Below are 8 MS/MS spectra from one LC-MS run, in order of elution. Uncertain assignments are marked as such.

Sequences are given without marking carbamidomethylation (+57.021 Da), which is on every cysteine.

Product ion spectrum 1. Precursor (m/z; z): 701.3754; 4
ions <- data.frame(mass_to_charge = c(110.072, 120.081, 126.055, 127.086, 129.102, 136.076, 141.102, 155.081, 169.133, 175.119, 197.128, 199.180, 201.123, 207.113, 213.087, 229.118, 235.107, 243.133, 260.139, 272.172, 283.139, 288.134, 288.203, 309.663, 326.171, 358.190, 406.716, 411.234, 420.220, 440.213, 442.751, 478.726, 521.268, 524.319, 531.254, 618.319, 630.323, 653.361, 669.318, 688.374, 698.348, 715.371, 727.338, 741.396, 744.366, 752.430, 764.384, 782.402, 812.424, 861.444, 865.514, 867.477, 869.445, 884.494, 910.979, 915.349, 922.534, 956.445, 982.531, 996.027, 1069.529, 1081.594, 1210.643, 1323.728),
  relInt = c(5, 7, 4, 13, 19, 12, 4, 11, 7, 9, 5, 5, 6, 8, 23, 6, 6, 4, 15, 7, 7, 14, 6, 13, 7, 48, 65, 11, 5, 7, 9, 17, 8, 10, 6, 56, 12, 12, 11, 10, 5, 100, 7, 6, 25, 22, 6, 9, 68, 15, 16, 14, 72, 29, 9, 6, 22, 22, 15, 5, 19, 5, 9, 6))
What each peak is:
m/z 175.12: y1
m/z 420.22: y4
m/z 521.27: y5
m/z 618.32: y6
m/z 309.66: y6++
m/z 715.37: y7
m/z 358.19: y7++
m/z 812.42: y8
m/z 406.72: y8++
m/z 869.45: y9
m/z 982.53: y10
m/z 1081.59: y11
m/z 1210.64: y12
m/z 1323.73: y13
m/z 288.13: b2
m/z 531.25: b4
m/z 630.32: b5
m/z 727.34: b6
m/z 861.44: b15++
m/z 910.98: b16++
m/z 996.03: b18++
m/z 698.35: y7-NH3
m/z 653.36: y13-H2O++
m/z 260.14: a2
m/z 127.09: int. GP-CO
m/z 155.08: int. GP
m/z 201.12: int. DL-CO
m/z 229.12: int. DL
m/z 243.13: int. IE
m/z 326.17: int. DLP
m/z 440.21: int. KDVN[Ammonia-loss]
Likeliest peptide: TWKDVN[Ammonia-loss]ADLPEVKIEVLGPPPTSGTR (speculative, 35%)
Neutral mass: 2801.472 Da

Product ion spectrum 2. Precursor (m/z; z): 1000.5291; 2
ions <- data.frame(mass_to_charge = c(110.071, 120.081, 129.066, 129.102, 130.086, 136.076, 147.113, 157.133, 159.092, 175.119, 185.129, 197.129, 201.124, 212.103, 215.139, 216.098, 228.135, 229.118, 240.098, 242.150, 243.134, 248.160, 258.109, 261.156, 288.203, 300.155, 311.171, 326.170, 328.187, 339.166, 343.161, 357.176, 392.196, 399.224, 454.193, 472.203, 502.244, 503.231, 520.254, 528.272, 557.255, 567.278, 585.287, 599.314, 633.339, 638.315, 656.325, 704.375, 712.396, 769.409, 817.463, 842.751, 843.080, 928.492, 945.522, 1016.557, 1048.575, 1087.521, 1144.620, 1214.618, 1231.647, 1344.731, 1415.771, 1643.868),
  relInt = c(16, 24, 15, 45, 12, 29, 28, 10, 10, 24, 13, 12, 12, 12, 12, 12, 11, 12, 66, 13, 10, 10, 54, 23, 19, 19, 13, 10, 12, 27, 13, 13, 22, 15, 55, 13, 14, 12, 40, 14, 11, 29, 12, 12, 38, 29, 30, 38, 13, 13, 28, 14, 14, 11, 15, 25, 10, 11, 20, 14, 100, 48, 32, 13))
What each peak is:
m/z 147.11: y1
m/z 261.16: y2
m/z 392.20: y3
m/z 520.25: y4
m/z 633.34: y5
m/z 704.38: y6
m/z 817.46: y7
m/z 945.52: y8
m/z 1016.56: y9
m/z 1144.62: y10
m/z 1231.65: y11
m/z 1344.73: y12
m/z 1415.77: y13
m/z 1643.87: y15
m/z 258.11: b2
m/z 357.18: b3
m/z 472.20: b4
m/z 585.29: b5
m/z 656.33: b6
m/z 769.41: b7
m/z 129.10: y1-H2O
m/z 130.09: y1-NH3
m/z 502.24: y4-H2O
m/z 503.23: y4-NH3
m/z 928.49: y8-NH3
m/z 1214.62: y11-NH3
m/z 240.10: b2-H2O
m/z 339.17: b3-H2O
m/z 454.19: b4-H2O
m/z 567.28: b5-H2O
m/z 638.32: b6-H2O
m/z 157.13: int. LA-CO
m/z 185.13: int. LA
m/z 201.12: int. IS
m/z 216.10: int. SQ
m/z 228.14: int. QV
m/z 229.12: int. N[Deamidated]L
m/z 242.15: int. QL
m/z 300.16: int. N[Deamidated]LA
m/z 328.19: int. VN[Deamidated]L
m/z 343.16: int. QVN[Deamidated]
m/z 399.22: int. VN[Deamidated]LA
Likeliest peptide: EQVN[Deamidated]LAISQAQLALQMNK (firm, 99%)
Formula: C85H146N24O29S
Calculated mass: 1999.0408 Da
Neutral mass: 1999.044 Da

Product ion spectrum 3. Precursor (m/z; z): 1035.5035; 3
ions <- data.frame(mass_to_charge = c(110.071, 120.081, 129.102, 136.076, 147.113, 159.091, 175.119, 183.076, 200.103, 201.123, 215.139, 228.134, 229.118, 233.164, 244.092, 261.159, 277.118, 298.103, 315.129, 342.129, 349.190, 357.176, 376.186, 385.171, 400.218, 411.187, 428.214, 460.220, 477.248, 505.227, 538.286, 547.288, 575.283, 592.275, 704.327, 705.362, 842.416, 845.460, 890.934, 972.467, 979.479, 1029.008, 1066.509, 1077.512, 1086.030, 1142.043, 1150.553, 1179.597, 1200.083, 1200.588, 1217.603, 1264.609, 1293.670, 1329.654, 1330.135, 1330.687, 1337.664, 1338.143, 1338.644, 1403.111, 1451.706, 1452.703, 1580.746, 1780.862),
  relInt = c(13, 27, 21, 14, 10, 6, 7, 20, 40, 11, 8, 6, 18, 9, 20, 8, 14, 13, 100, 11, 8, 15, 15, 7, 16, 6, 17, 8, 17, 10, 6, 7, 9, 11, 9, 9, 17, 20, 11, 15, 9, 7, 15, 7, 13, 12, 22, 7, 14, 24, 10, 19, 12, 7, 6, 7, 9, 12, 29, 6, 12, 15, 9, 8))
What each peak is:
m/z 147.11: y1
m/z 349.19: y3
m/z 477.25: y4
m/z 592.28: y5
m/z 705.36: y6
m/z 842.42: y7
m/z 979.48: y8
m/z 1066.51: y9
m/z 1179.60: y10
m/z 1337.66: y12
m/z 1451.71: y13
m/z 1580.75: y14
m/z 1780.86: y16
m/z 890.93: y16++
m/z 972.47: y17++
m/z 1029.01: y18++
m/z 1086.03: y19++
m/z 1150.55: y20++
m/z 1200.08: y21++
m/z 1264.61: y22++
m/z 1338.14: y23++
m/z 200.10: b2
m/z 315.13: b3
m/z 428.21: b4
m/z 575.28: b5
m/z 704.33: b6
m/z 129.10: y1-H2O
m/z 460.22: y4-NH3
m/z 1077.51: y19-NH3++
m/z 1142.04: y20-NH3++
m/z 183.08: b2-NH3
m/z 298.10: b3-NH3
m/z 411.19: b4-NH3
m/z 400.22: a4
m/z 547.29: a5
m/z 201.12: int. SL
m/z 228.13: int. NL
m/z 229.12: int. DL
m/z 233.16: int. LF-CO
m/z 244.09: int. QD
m/z 261.16: int. LF
m/z 277.12: int. FE
m/z 357.18: int. QDL
m/z 376.19: int. DLF
m/z 505.23: int. DLFE
m/z 110.07: immonium H
m/z 120.08: immonium F
m/z 136.08: immonium Y
m/z 1200.59: y21++ 13C
m/z 1338.64: y23++ 13C
m/z 1452.70: y13 13C
Likeliest peptide: AQDLFEVENLYSLENASLSHHLDQAMK picked at isotope +2 (firm, 99%)
Formula: C135H208N36O46S
Calculated mass: 3101.4764 Da
Neutral mass: 3103.489 Da (M+2 peak)

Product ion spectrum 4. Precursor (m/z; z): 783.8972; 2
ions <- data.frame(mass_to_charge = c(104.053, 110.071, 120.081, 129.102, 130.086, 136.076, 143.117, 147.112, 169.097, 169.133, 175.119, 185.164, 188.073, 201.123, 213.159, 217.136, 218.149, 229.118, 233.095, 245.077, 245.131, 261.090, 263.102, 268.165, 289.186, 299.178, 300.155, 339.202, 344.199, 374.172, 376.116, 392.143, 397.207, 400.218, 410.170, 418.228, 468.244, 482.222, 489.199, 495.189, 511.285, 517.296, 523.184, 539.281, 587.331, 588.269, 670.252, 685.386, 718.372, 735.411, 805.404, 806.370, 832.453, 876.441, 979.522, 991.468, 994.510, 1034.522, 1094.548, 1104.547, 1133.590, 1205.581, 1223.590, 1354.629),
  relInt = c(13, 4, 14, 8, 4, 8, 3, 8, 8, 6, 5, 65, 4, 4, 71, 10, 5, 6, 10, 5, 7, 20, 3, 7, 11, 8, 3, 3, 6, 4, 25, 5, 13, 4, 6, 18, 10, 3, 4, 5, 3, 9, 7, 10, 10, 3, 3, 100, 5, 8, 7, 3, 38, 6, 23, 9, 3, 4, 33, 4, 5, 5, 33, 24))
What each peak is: nothing assigned
Likeliest peptide: unknown
Neutral mass: 1565.780 Da

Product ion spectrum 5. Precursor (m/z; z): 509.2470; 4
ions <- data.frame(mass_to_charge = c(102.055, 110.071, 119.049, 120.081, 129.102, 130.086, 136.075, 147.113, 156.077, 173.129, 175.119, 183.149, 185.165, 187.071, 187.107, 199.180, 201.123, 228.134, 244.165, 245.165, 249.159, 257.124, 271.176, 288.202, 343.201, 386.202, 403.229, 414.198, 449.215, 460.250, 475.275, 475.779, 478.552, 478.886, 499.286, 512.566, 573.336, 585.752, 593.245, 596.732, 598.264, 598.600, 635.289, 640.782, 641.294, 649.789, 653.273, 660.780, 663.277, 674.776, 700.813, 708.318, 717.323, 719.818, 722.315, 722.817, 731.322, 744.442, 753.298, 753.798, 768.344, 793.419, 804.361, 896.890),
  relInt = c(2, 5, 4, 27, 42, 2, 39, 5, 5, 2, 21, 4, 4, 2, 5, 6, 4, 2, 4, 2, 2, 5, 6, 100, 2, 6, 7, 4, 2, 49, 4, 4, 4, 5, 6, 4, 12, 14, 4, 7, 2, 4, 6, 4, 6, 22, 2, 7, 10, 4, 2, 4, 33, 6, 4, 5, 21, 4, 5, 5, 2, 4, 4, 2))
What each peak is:
m/z 175.12: y1
m/z 288.20: y2
m/z 403.23: y3
m/z 460.25: y4
m/z 573.34: y5
m/z 793.42: y7
m/z 663.28: y11++
m/z 719.82: y12++
m/z 768.34: y13++
m/z 896.89: y16++
m/z 499.29: b5
m/z 649.79: b12++
m/z 731.32: b13++
m/z 271.18: y2-NH3
m/z 386.20: y3-NH3
m/z 640.78: b12-H2O++
m/z 722.32: b13-H2O++
m/z 173.13: int. LS-CO
m/z 187.07: int. AD
m/z 201.12: int. LS
m/z 120.08: immonium F
m/z 136.08: immonium Y
m/z 722.82: b13-H2O++ 13C
Likeliest peptide: IKADAPLSEMFGYIGDLR with a calcium ion in place of two protons (+37.947 Da) (unlocalised) (good, 90%)
Neutral mass: 2032.959 Da

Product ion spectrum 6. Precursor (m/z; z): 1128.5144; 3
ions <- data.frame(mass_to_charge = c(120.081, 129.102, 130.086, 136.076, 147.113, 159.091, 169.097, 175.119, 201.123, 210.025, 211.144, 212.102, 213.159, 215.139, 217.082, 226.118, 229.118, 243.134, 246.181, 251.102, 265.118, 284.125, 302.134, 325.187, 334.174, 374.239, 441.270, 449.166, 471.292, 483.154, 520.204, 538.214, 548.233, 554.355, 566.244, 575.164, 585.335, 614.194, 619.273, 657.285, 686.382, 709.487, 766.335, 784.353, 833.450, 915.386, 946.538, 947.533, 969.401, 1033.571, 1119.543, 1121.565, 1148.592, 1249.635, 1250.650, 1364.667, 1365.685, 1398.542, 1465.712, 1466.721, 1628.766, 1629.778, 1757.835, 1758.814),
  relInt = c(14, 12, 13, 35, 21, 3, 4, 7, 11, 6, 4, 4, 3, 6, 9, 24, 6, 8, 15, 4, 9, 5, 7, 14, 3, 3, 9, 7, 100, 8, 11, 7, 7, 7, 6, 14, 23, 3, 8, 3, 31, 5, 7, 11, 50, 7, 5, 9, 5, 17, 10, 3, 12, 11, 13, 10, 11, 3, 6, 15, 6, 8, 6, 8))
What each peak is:
m/z 147.11: y1
m/z 246.18: y2
m/z 374.24: y3
m/z 471.29: y4
m/z 585.34: y5
m/z 686.38: y6
m/z 833.45: y7
m/z 946.54: y8
m/z 1033.57: y9
m/z 1148.59: y10
m/z 1249.64: y11
m/z 1364.67: y12
m/z 1465.71: y13
m/z 1628.77: y14
m/z 1757.84: y15
m/z 302.13: b3
m/z 566.24: b5
m/z 784.35: b7
m/z 915.39: b8
m/z 129.10: y1-H2O
m/z 130.09: y1-NH3
m/z 169.10: b2-H2O
m/z 284.13: b3-H2O
m/z 548.23: b5-H2O
m/z 619.27: b6-H2O
m/z 766.34: b7-H2O
m/z 201.12: int. SL
m/z 212.10: int. NP
m/z 215.14: int. IE-CO
m/z 217.08: int. TD
m/z 226.12: int. PQ
m/z 229.12: int. DL
m/z 243.13: int. IE
m/z 265.12: int. YT
m/z 325.19: int. PQV
m/z 483.15: int. YM[Oxidation]GD
m/z 120.08: immonium F
m/z 136.08: immonium Y
m/z 947.53: y8 13C
m/z 1466.72: y13 13C
m/z 1629.78: y14 13C
Likeliest peptide: VSDYTAFMYM[Oxidation]GDLIEYTDTDSLFTNPQVK picked at isotope +3 (good, 95%)
Formula: C151H222N32O52S2
Calculated mass: 3379.5152 Da
Neutral mass: 3382.521 Da (M+3 peak)

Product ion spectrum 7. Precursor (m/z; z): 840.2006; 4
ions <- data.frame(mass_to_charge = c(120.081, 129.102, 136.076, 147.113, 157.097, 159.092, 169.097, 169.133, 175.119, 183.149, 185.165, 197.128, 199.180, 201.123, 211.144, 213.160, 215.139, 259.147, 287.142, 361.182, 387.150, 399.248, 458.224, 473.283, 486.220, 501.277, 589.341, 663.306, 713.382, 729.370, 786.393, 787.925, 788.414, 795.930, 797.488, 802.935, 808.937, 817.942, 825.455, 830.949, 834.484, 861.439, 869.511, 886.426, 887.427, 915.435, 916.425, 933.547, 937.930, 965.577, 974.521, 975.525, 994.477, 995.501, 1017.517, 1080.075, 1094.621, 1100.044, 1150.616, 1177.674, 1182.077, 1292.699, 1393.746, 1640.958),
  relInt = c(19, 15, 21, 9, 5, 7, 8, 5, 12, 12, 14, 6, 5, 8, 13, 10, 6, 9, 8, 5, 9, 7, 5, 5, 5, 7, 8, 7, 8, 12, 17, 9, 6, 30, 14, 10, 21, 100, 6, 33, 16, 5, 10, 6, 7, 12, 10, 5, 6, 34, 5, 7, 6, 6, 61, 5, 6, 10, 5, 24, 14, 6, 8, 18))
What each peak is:
m/z 175.12: y1
m/z 361.18: y3
m/z 797.49: y7
m/z 399.25: y7++
m/z 965.58: y9
m/z 1094.62: y10
m/z 713.38: b7
m/z 1150.62: b12-H2O
m/z 120.08: immonium F
Likeliest peptide: KPTGSIEPSIASLFNTTELFQEPAPLLIGER picked at isotope +2 (tentative, 55%)
Neutral mass: 3356.773 Da (M+2 peak)

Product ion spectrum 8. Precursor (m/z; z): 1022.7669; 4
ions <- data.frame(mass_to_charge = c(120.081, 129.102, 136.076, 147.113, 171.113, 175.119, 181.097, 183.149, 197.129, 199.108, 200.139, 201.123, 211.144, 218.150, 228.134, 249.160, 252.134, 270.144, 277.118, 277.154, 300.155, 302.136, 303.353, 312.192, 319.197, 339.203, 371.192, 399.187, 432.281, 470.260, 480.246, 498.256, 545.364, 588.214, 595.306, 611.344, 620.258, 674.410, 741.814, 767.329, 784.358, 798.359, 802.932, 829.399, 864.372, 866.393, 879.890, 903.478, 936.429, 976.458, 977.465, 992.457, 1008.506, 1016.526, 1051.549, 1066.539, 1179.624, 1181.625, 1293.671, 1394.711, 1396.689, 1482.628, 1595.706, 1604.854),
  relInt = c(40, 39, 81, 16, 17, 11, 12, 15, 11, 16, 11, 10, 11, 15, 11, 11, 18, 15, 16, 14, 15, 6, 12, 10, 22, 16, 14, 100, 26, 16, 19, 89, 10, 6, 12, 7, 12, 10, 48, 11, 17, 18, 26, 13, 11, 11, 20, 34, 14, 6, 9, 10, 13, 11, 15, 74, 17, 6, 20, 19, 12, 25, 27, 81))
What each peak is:
m/z 147.11: y1
m/z 218.15: y2
m/z 319.20: y3
m/z 432.28: y4
m/z 545.36: y5
m/z 674.41: y6
m/z 903.48: y8
m/z 1066.54: y9
m/z 1179.62: y10
m/z 1293.67: y11
m/z 1394.71: y12
m/z 1604.85: y14
m/z 802.93: y14++
m/z 1051.55: y19++
m/z 277.12: b2
m/z 620.26: b5
m/z 767.33: b6
m/z 1008.51: b8
m/z 1482.63: b12
m/z 741.81: b12++
m/z 1595.71: b13
m/z 798.36: b13++
m/z 879.89: b14++
m/z 936.43: b15++
m/z 129.10: y1-H2O
m/z 200.14: y2-H2O
m/z 201.12: y2-NH3
m/z 171.11: int. PT-CO
m/z 181.10: int. PT-H2O
m/z 183.15: int. IP-CO
m/z 197.13: int. VP
m/z 199.11: int. PT
m/z 211.14: int. IP
m/z 228.13: int. NL
m/z 249.16: int. LY-CO
m/z 252.13: int. PTA-H2O
m/z 270.14: int. PTA
m/z 277.15: int. LY
m/z 300.16: int. AEV
m/z 302.14: int. TAE
m/z 312.19: int. IPT
m/z 399.19: int. PTAE
m/z 498.26: int. PTAEV
m/z 595.31: int. PTAEVP
m/z 120.08: immonium F
m/z 136.08: immonium Y
Likeliest peptide: FEDDLFKIDDEDLYLIPTAEVPLTNLYNDEILTAK picked at isotope +2 (firm, 99%)
Formula: C187H285N39O63
Calculated mass: 4085.0296 Da
Neutral mass: 4087.038 Da (M+2 peak)

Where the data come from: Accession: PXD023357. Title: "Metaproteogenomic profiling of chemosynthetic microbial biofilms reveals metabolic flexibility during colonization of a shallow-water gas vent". Proteins extracted in Laemmli buffer with DTT, sonication, 95 °C, then urea; SDS-PAGE in-gel tryptic digest; label-free nanoLC-MS/MS on C18 with Q Exactive HF, data-dependent top-20 HCD; X!Tandem search against metagenomes. Conditions of this sample: organism: microbial mat metagenome (Epsilon- and Gammaproteobacteria); material: filamentous microbial biofilm; setting: shallow-water marine gas vent, about 3 m depth; extract: total protein, Laemmli buffer and urea, in-gel trypsin digest; method: label-free nanoLC-MS/MS, C18, Q Exactive HF, data-dependent acquisition. Digestion: trypsin.